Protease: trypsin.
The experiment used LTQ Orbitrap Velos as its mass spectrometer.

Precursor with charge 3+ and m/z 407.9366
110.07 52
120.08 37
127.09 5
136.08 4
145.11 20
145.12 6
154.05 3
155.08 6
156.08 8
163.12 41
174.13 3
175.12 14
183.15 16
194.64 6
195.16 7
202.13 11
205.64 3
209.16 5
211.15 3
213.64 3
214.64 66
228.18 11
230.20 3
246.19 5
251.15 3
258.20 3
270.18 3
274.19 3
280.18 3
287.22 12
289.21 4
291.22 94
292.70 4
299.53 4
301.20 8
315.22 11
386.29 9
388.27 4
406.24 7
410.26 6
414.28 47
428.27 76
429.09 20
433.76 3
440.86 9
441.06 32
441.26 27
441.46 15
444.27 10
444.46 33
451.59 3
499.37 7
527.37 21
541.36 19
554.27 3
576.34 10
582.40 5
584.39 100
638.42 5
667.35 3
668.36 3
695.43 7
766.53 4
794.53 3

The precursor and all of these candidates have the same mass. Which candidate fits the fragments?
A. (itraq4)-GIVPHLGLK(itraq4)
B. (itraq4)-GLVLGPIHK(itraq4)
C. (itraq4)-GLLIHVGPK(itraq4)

(itraq4)-GLVLGPIHK(itraq4), option B. Compare the matched b and y ions: 4 for A, 12 for B and 6 for C.

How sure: 99%
What each peak is:
- y1+, 291.22
- y2+, 428.27
- y2++, 214.64
- y3+, 541.36
- y4+, 638.42
- y5+, 695.43
- y6+++, 270.18
- b1+, 202.13
- b2+, 315.22
- b3+, 414.28
- b4+, 527.37
- b5+, 584.39
- b7+, 794.53
- y1-NH3+, 274.19
- y2-H2O+, 410.26
- a1+, 174.13
- a2+, 287.22
- a3+, 386.29
- a4+, 499.37
- a7+, 766.53
- int. GP-CO, 127.09
- int. GP, 155.08
- int. PI-CO, 183.15
- int. PI, 211.15
- int. IH, 251.15
- Imm-H, 110.07
- intact tag, 145.11